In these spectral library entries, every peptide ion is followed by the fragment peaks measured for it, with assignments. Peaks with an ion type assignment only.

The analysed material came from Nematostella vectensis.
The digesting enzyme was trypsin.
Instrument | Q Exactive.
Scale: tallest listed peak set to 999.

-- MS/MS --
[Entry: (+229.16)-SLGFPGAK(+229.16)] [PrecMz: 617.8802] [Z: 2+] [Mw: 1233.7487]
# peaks
* 120.080:117 <imm F>
* 230.169:999 <whole tag>
* 289.206:107 <a1>
* 317.200:311 <b1>
* 376.274:357 <y1>
* 402.289:102 <a2>
* 430.285:191 <b2>
* 447.311:50 <y2>
* 487.306:391 <b3>
* 504.331:77 <y3>
* 601.384:912 <y4>
* 606.378:274 <a4>
* 608.874:69 <precursor-H2O 2+>
* 634.373:357 <b4>
* 748.453:109 <y5>
* 788.444:42 <b6>
* 805.473:182 <y6>
* 859.481:61 <b7>
* 918.557:89 <y7>
Certainty: near certain, 99%